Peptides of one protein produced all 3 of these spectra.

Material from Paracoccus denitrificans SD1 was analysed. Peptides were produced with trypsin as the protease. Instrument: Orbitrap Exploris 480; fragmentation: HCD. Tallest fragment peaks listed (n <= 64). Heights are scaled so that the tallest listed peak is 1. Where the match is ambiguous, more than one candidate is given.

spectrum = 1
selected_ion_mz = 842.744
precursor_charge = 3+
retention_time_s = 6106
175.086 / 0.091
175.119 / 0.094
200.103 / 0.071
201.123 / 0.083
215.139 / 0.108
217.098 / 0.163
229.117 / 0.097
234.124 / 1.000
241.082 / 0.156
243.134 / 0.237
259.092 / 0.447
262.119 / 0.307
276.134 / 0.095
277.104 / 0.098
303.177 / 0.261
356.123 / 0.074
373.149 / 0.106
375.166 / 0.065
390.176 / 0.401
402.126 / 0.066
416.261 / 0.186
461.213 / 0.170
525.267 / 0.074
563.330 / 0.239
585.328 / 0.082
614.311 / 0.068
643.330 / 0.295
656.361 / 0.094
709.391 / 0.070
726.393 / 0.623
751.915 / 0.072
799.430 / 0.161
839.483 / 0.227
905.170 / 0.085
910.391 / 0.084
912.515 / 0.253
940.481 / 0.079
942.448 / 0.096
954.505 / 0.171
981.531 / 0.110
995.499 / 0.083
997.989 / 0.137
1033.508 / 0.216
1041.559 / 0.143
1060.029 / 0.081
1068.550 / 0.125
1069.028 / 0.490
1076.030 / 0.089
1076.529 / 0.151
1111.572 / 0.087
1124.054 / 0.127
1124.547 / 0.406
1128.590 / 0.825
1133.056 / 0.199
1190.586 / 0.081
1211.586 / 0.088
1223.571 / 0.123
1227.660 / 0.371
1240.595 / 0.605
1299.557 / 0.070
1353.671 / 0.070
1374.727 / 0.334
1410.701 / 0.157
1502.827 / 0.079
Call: NFQAADDFDKFVSELRPGLVEE (confidence 99%)
Annotated peaks: 277.104 is y2 | 643.330 is y6 | 799.430 is y7 | 912.515 is y8 | 1041.559 is y9 | 1128.590 is y10 | 1227.660 is y11 | 1374.727 is y12 | 1502.827 is y13 | 751.915 is y13²⁺ | 940.481 is y16²⁺ | 997.989 is y17²⁺ | 1033.508 is y18²⁺ | 1069.028 is y19²⁺ | 1133.056 is y20²⁺ | 262.119 is b2 | 390.176 is b3 | 461.213 is b4 | 1299.557 is b11 | 942.448 is b16²⁺ | 1076.030 is b19²⁺ | 259.092 is y2-H2O | 1111.572 is y10-NH3 | 1060.029 is y19-H2O²⁺ | 1124.054 is y20-H2O²⁺ | 1124.547 is y20-NH3²⁺ | 373.149 is b3-NH3 | 234.124 is a2 | 200.103 is int QA | 201.123 is int VE-CO | 215.139 is int EL-CO | 229.117 is int VE | 243.134 is int EL | 276.134 is int FQ | 1076.529 is b19²⁺ 13C

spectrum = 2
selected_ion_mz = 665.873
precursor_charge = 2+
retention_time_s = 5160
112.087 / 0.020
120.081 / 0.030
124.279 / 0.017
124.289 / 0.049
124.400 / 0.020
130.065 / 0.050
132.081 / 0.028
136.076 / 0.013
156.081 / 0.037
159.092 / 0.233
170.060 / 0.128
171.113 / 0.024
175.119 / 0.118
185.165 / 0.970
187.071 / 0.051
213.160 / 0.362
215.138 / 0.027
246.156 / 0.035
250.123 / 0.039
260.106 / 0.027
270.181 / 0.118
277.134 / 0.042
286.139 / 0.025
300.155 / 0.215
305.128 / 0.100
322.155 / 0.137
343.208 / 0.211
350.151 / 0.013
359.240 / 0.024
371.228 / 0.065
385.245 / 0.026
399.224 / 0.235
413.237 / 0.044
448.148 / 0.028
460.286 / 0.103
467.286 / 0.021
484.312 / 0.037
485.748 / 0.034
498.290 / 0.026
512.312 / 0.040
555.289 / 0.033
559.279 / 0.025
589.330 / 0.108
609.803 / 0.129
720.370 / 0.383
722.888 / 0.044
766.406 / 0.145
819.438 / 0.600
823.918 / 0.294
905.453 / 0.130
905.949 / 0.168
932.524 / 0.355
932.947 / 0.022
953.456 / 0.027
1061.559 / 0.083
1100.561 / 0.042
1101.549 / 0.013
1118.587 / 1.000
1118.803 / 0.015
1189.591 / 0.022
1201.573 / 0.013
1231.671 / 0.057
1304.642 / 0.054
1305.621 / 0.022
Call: VIGEIVMETLAR (confidence 99%)
Annotated peaks: 175.119 is y1 | 246.156 is y2 | 359.240 is y3 | 460.286 is y4 | 589.330 is y5 | 720.370 is y6 | 819.438 is y7 | 932.524 is y8 | 1061.559 is y9 | 1118.587 is y10 | 1231.671 is y11 | 213.160 is b2 | 270.181 is b3 | 399.224 is b4 | 512.312 is b5 | 185.165 is a2 | 371.228 is a4 | 484.312 is a5 | 171.113 is int IG | 187.071 is int GE | 215.138 is int TL | 300.155 is int IGE | 413.237 is int IGEI | 112.087 is R-NH3 immonium

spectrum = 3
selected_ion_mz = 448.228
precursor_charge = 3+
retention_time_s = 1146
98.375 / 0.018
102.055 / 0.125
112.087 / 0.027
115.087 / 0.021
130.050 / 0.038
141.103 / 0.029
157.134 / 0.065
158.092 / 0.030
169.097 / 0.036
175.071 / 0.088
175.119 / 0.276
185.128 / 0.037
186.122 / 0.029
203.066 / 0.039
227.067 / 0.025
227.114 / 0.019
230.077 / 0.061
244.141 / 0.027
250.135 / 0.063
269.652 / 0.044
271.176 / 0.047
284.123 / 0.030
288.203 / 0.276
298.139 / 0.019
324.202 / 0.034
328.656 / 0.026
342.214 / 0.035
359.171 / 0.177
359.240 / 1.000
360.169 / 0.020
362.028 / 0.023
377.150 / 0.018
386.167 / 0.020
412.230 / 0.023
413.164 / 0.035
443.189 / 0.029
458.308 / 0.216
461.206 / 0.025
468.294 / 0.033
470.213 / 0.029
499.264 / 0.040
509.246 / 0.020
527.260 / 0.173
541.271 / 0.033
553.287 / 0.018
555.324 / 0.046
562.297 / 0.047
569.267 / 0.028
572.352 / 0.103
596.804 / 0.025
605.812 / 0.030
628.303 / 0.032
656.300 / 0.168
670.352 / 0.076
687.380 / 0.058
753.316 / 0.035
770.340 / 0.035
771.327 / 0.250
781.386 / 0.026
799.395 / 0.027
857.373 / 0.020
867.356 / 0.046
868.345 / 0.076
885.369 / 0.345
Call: DSRPAEDNVAIR (confidence 99%)
Annotated peaks: 175.119 is y1 | 288.203 is y2 | 359.240 is y3 | 458.308 is y4 | 572.352 is y5 | 687.380 is y6 | 203.066 is b2 | 359.171 is b3 | 527.260 is b5 | 656.300 is b6 | 328.656 is b6²⁺ | 771.327 is b7 | 386.167 is b7²⁺ | 885.369 is b8 | 443.189 is b8²⁺ | 158.092 is y1-NH3 | 271.176 is y2-NH3 | 342.214 is y3-NH3 | 555.324 is y5-NH3 | 670.352 is y6-NH3 | 799.395 is y7-NH3 | 562.297 is y10-NH3²⁺ | 605.812 is y11-NH3²⁺ | 509.246 is b5-H2O | 753.316 is b7-H2O | 867.356 is b8-H2O | 868.345 is b8-NH3 | 175.071 is a2 | 499.264 is a5 | 628.303 is a6 | 857.373 is a8 | 141.103 is int PA-CO | 157.134 is int AI-CO | 169.097 is int PA | 185.128 is int AI | 230.077 is int DN | 244.141 is int SR | 298.139 is int PAE | 412.230 is int SRPA | 413.164 is int PAED | 102.055 is E immonium | 112.087 is R-NH3 immonium

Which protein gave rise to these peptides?
Transcriptional repressor NrdR (nrdR, A1B2B8).

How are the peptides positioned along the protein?
DSRPAEDNVAIR (15-26), VIGEIVMETLAR (107-118), NFQAADDFDKFVSELRPGLVEE (133-154).

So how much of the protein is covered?
Residues covered: 46; residues in the protein: 154; coverage: 30%.